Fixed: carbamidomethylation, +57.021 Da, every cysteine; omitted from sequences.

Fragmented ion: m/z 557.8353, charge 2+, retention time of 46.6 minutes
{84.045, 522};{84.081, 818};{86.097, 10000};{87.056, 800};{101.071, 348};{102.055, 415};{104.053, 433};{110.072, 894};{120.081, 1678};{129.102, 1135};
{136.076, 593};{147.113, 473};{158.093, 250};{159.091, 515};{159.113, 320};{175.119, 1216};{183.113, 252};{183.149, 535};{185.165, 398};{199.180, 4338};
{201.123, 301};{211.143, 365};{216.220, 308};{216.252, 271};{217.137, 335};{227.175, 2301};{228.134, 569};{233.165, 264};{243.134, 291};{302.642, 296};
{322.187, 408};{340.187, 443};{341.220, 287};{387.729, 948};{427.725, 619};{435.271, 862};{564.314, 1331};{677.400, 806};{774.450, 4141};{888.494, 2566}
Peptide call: LLNPLELFR
How sure: 99%
Next best: none
PTMs: none; Elemental formula: C53H87N13O13; Intensity explained: 80%; Taxon: Echinococcus multilocularis
What each peak is: imm(E-H2O) 84.045 | imm(L/I) 86.097 | imm(N) 87.056 | imm(E) 102.055 | imm(F) 120.081 | y1-NH3 158.093 | y1 175.119 | int PL-CO 183.149 | a2 199.180 | int PL 211.143 | b2 227.175 | int LN 228.134 | int LE 243.134 | y2 322.187 | int PLE 340.187 | b3 341.220 | y6²⁺ 387.729 | y3 435.271 | y4 564.314 | y5 677.400 | y6 774.450 | y7 888.494

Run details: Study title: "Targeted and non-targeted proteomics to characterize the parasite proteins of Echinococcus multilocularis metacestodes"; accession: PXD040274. This one is from Echinococcus multilocularis. Sample conditions: material: metacestode vesicle tissue; method: nanoLC C18, Q Exactive, data-dependent label-free. Protein digestion was performed with trypsin. Fragmentation = HCD.